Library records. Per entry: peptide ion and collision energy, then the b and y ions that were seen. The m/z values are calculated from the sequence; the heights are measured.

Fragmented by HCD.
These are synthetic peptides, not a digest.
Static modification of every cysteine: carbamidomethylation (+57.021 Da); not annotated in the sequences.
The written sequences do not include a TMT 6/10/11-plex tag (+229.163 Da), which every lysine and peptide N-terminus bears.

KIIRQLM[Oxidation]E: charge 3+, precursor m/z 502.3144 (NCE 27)
148.060  999 [y1]
294.218  766 [b1^2]
295.096  466 [y2]
350.760  500 [b2^2]
407.302  366 [b3^2]
485.352  632 [b4^2]
605.924  400 [b6^2]
679.441  732 [b7^2]
918.508  200 [y7]

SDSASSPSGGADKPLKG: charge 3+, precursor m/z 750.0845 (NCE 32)
317.202  30 [b1]
432.229  220 [b2]
433.297  40 [y2]
500.850  999 [y5^2]
519.261  30 [b3]
546.381  10 [y3]
558.363  50 [y6^2]
590.298  60 [b4]
593.882  20 [y7^2]
622.392  40 [y8^2]
643.434  220 [y4]
650.903  50 [y9^2]
677.330  60 [b5]
742.945  190 [y11^2]
764.362  120 [b6]
786.461  80 [y12^2]
803.410  270 [b13^2]
829.978  70 [y13^2]
851.936  10 [b14^2]
865.496  40 [y14^2]
908.478  50 [b15^2]
909.012  230 [y15^2]
948.447  20 [b8]
966.526  50 [y16^2]
1000.692  30 [y5]
1005.469  20 [b9]
1062.490  20 [b10]
1115.719  20 [y6]
1133.527  20 [b11]
1248.554  330 [b12]
1484.884  20 [y11]

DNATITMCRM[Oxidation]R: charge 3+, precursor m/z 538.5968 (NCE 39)
175.119  539 [y1]
239.631  20 [y3^2]
319.647  10 [y4^2]
322.154  30 [y2]
345.197  250 [b1]
435.691  20 [y6^2]
459.240  440 [b2]
478.255  100 [y3]
492.233  10 [y7^2]
530.277  819 [b3]
631.325  999 [b4]
635.297  50 [y10^2]
646.818  220 [b9^2]
720.336  50 [b10^2]
744.409  240 [b5]
845.457  90 [b6]
870.374  10 [y6]
976.497  30 [b7]
1136.528  20 [b8]

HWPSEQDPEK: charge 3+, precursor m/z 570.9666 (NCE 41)
277.158  80 [b2^2]
301.689  160 [y3^2]
325.684  70 [b3^2]
367.229  869 [b1]
369.200  50 [b4^2]
376.276  519 [y1]
433.722  30 [b5^2]
505.318  380 [y2]
553.308  559 [b2]
602.371  999 [y3]
717.398  110 [y4]
737.393  70 [b4]
845.457  30 [y5]
866.436  70 [b5]
994.494  20 [b6]
1109.521  20 [b7]

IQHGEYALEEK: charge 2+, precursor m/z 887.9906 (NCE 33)
343.254  879 [b1]
376.276  619 [y1]
397.722  30 [b5^2]
471.313  999 [b2]
479.253  40 [b6^2]
505.318  509 [y2]
514.772  40 [b7^2]
571.314  20 [b8^2]
608.372  480 [b3]
634.361  350 [y3]
635.835  20 [b9^2]
652.838  180 [y9^2]
665.393  170 [b4]
716.867  50 [y10^2]
747.445  330 [y4]
794.436  330 [b5]
818.482  320 [y5]
957.499  220 [b6]
981.545  310 [y6]
1028.536  220 [b7]
1110.588  130 [y7]
1141.620  130 [b8]
1167.609  490 [y8]
1270.663  150 [b9]
1304.668  280 [y9]
1399.706  100 [b10]
1432.727  130 [y10]

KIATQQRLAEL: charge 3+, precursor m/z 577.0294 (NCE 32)
294.218  500 [b1^2]
350.760  500 [b2^2]
386.278  999 [b3^2]
436.802  500 [b4^2]
500.831  999 [b5^2]